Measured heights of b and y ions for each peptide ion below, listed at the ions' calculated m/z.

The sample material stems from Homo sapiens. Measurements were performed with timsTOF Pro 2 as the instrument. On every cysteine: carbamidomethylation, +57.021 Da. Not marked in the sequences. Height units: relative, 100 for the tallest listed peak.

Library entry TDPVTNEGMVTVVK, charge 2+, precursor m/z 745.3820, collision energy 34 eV
314.135	67	b3
345.250	85	y3
446.297	100	y4
514.251	57	b5
733.428	68	y7
757.336	46	b7
814.358	94	b8
862.470	25	y8
945.398	51	b9
976.513	11	y9
1044.467	11	b10
1077.561	74	y10
1176.629	42	y11
1273.682	10	y12

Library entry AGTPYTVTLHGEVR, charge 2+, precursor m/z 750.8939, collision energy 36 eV
274.187	71	y2
460.251	49	y4
490.230	46	b5
591.277	41	b6
597.310	64	y5
690.346	52	b7
710.394	100	y6
791.393	40	b8
811.442	97	y7
904.477	48	b9
910.510	8	y8
1011.558	63	y9
1041.536	9	b10
1174.621	35	y10
1227.600	8	b12
1271.674	37	y11
1326.669	20	b13

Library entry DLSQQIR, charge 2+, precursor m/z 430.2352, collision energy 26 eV
229.118	7	b2
288.203	7	y2
316.150	6	b3
416.262	7	y3
544.320	24	y4
572.267	4	b5
631.352	100	y5
685.352	5	b6
744.436	7	y6

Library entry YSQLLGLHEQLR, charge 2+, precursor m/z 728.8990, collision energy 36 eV
288.203	60	y2
379.161	82	b3
492.245	65	b4
545.304	54	y4
605.329	74	b5
662.351	75	b6
682.363	81	y5
775.435	88	b7
795.447	74	y6
852.469	93	y7
965.553	100	y8
1041.536	99	b9
1078.637	96	y9

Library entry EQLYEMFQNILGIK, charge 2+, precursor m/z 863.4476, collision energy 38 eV
258.108	96	b2
317.218	100	y3
371.193	100	b3
534.256	64	b4
657.429	99	y6
663.298	84	b5
785.488	54	y7
932.556	57	y8
1063.597	64	y9
1192.639	74	y10
1355.703	46	y11
1468.787	14	y12

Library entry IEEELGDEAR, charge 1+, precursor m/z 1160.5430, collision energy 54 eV
375.199	100	y3
614.303	75	b5
660.331	67	y6
789.374	37	y7
918.416	57	y8

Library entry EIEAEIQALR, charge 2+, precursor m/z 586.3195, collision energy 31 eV
243.134	18	b2
288.203	15	y2
359.240	46	y3
372.177	13	b3
443.214	24	b4
487.299	84	y4
572.256	11	b5
600.383	61	y5
685.340	6	b6
729.425	71	y6
800.462	88	y7
884.436	9	b8
929.505	100	y8
997.520	2	b9
1042.589	16	y9

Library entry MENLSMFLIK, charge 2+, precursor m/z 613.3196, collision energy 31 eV
375.133	71	b3
488.217	32	b4
520.349	28	y4
651.390	37	y5
738.422	92	y6
851.506	7	y7
965.549	100	y8
966.442	35	b8
1094.591	55	y9

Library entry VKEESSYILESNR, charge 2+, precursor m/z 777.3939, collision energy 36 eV
228.171	100	b2
357.213	63	b3
376.194	94	y3
486.256	85	b4
505.237	40	y4
573.288	90	b5
618.321	81	y5
660.320	39	b6
731.405	69	y6
823.383	37	b7
894.468	41	y7
936.467	62	b8
981.500	46	y8
1049.551	42	b9
1068.532	63	y9
1178.594	22	b10
1197.575	48	y10
1326.617	58	y11
1454.712	36	y12

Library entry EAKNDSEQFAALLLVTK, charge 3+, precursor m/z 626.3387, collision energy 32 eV
248.160	14	y2
347.229	24	y3
387.667	27	b7++
451.696	34	b8++
460.313	26	y4
488.315	11	y9++
525.230	41	b9++
558.252	8	b5
560.749	33	b10++
573.397	33	y5
645.284	10	b6
686.481	38	y6
757.518	100	y7
765.894	18	b14++
774.326	25	b7
828.555	61	y8
902.385	17	b8
975.624	25	y9
1049.453	15	b9
1103.682	14	y10
1191.528	20	b11
1304.612	15	b12

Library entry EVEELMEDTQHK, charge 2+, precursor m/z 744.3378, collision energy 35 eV
358.161	58	b3
487.203	100	b4
513.278	61	y4
600.288	22	b5
628.305	38	y5
731.328	51	b6
757.348	50	y6
860.371	35	b7
888.388	68	y7
1001.472	20	y8
1130.515	34	y9
1204.504	56	b10
1259.557	43	y10

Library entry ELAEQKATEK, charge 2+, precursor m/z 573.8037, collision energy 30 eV
314.171	76	b3
377.203	19	y3
448.240	41	y4
576.335	60	y5
704.394	33	y6
770.404	51	b7
833.436	100	y7
904.473	84	y8
1017.557	90	y9

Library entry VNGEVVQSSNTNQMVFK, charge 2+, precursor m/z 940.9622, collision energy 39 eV
499.251	39	b5
524.290	66	y4
652.349	37	y5
726.378	76	b7
900.442	33	b9
981.482	36	y8
1155.546	100	y10
1283.605	63	y11
1382.673	43	y12
1481.742	61	y13